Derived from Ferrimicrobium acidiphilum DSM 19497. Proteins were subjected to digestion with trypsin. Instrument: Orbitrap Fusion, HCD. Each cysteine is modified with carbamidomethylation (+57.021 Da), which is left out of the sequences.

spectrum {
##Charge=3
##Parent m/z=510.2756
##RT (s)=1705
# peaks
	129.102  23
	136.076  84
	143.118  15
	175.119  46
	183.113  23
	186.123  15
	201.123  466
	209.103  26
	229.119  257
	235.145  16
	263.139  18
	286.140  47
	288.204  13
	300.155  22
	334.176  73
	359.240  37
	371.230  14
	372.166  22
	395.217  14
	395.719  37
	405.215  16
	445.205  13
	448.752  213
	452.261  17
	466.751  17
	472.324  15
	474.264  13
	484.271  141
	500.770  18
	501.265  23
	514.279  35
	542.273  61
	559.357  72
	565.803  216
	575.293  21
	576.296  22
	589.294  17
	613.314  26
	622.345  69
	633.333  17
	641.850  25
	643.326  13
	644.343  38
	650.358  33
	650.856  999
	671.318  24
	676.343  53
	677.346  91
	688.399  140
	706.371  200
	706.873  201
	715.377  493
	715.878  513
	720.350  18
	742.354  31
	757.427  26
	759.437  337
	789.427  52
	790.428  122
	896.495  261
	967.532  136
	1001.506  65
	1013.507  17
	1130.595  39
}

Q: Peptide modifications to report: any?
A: No, none.

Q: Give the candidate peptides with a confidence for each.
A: VEGLYAHAESIAIR (0.99)

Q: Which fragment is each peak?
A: Imm-Y 136.076, y1 175.119, a2 201.123, internal-AH 209.103, b2 229.119, b3 286.140, y2 288.204, internal-EGL 300.155, internal-GLY 334.176, y3 359.240, internal-YAH 372.166, internal-GLYA 405.215, y8++ 448.752, y4 472.324, y9++ 484.271, y5 559.357, y10++ 565.803, y11++ 622.345, y12-H2O++ 641.850, y12++ 650.856, y6 688.399, y13-H2O++ 706.371, y13-H2O++ iso1 706.873, y13++ 715.377, y13++ iso1 715.878, y7 759.437, y8 896.495, y9 967.532, y10 1130.595